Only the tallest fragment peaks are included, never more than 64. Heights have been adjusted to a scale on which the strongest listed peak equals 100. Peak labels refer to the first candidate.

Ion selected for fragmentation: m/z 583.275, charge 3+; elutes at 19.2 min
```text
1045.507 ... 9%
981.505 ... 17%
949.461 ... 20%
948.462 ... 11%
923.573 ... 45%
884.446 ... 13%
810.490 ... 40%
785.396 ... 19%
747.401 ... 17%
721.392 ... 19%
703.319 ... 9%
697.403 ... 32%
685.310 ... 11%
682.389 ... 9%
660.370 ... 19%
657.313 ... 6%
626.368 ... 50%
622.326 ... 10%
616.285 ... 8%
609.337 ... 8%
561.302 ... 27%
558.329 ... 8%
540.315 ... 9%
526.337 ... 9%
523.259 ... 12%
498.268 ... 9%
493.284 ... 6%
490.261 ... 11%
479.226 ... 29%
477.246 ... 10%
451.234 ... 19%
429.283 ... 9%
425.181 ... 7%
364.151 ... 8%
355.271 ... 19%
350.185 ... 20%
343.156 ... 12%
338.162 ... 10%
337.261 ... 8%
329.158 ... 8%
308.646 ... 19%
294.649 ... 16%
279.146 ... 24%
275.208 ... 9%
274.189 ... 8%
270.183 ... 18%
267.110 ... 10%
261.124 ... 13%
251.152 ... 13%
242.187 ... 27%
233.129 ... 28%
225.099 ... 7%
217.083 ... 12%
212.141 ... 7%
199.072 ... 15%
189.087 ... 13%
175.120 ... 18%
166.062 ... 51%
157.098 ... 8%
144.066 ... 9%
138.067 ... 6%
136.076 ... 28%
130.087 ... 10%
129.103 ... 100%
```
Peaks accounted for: 275.208 [y2] | 493.284 [y4] | 622.326 [y5] | 785.396 [y6] | 948.462 [y7] | 1045.507 [y8] | 523.259 [y8^2] | 166.062 [b1] | 279.146 [b2] | 350.185 [b3] | 479.226 [b4] | 616.285 [b5] | 308.646 [b5^2] | 703.319 [b6] | 129.103 [y1-18] | 130.087 [y1-17] | 429.283 [y4-64] | 558.329 [y5-64] | 721.392 [y6-64] | 981.505 [y8-64] | 685.310 [b6-18] | 343.156 [b6-18^2] | 138.067 [a1] | 251.152 [a2] | 451.234 [a4] | 364.151 [internal-YEA] | 425.181 [internal-AEHS] | 136.076 [imm Y]
Peptide candidates: {"[Formyl]-HLAEHSPYYEAM[Oxidation]KK": "very likely, 85%", "other": "long shot, 15%"}
Modified residues: formylation on the N-terminus and oxidation on M12 | Elemental formula: C78H114N20O24S | Intensity explained: 46% | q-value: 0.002 | Protein match: Heat shock protein 75 kDa, mitochondrial (TRAP1, Q12931) | Precursor neutral mass: 1746.803 Da | Residues whose order the peaks leave open: A11-M12

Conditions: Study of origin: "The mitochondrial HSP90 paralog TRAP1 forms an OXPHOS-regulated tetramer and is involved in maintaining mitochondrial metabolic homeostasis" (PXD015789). The analysed material came from Homo sapiens. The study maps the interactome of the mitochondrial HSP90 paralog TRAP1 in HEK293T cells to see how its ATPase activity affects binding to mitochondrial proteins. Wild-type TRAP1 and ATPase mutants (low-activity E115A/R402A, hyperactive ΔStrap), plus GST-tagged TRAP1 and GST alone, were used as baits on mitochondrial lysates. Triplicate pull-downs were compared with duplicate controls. Recorded for this sample: strain: HEK293T; material: mitochondrial lysate pull-down; treatment: bait: TRAP1 wild type. Peptides were generated by digestion with trypsin. Spectra from Q Exactive, fragmentation method HCD.